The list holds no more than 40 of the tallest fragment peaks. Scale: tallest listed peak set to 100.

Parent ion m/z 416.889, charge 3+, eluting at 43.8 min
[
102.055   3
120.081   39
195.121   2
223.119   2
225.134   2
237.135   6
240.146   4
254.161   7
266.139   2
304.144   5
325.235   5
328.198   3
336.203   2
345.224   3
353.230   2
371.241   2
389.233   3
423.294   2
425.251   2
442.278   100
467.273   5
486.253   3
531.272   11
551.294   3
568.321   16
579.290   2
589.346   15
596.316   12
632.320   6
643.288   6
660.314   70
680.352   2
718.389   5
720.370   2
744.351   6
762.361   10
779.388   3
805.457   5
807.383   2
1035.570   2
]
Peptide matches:
- RM[+15.9949]INEFPRVA (confidence 99%)
PTMs: oxidation on M2 | Formula: C54H89N17O15S | Calculated mass: 1247.6445 Da | Bonds covered: 5 of 9 | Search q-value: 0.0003 | Source protein: Protocadherin-16 (DCHS1, Q96JQ0) | Taxon: Homo sapiens | Neutral mass: 1247.645 Da | Stretches of unproven order: R1-M2, I3-N4, R8-A10
Peak annotations:
102.055,Imm-E
120.081,Imm-F
240.146,b2-CH4SO
254.161,internal-PR
266.139,b4++
304.144,b2
328.198,y3-NH3
345.224,y3
353.230,b3-CH4SO
389.233,a3
425.251,y4-NH3
442.278,y4
467.273,b4-CH4SO
531.272,b4
589.346,y5
596.316,b5-CH4SO
632.320,a5
643.288,b5-NH3
660.314,b5
718.389,y6
779.388,a6
807.383,b6

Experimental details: The sample is from Homo sapiens. The workflow contained no protease digestion step. MS/MS acquired on Orbitrap Fusion.